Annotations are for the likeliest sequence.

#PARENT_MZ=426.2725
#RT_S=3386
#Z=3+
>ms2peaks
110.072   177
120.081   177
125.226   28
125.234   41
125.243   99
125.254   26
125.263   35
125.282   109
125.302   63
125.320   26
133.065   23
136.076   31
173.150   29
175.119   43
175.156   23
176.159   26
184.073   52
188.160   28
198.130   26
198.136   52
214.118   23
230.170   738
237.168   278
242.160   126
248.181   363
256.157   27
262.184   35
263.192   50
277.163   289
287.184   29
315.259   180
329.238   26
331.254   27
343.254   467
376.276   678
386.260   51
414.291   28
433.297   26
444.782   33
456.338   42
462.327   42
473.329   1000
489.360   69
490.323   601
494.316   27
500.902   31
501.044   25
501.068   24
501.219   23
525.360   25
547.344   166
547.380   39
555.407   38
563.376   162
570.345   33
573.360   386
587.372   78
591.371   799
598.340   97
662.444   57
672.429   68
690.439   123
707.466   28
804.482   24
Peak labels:
376.28  y1
473.33  y2
237.17  y2^2
587.37  y3
343.25  b1
490.32  b2
591.37  b3
690.44  b4
804.48  b5
570.35  y3-NH3
573.36  b3-H2O
672.43  b4-H2O
315.26  a1
462.33  a2
563.38  a3
662.44  a4
214.12  internal-VN
120.08  immonium F
230.17  tag ion
Putative IDs:
1) (+229.16)-IFTVNPK(+229.16)	98%
PTMs: a TMT 6/10/11-plex tag on the N-terminus and a TMT 6/10/11-plex tag on K7
Chemical formula: C55[13C]8H103N11[15N]2O14
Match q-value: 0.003
Observed mass: 1275.796 Da

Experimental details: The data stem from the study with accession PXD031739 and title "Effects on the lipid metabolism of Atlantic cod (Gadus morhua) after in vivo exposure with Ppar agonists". Sample: Gadus morhua. Conditions of this sample: material: liver. The protease here was trypsin. Data were collected with HCD fragmentation on Q Exactive.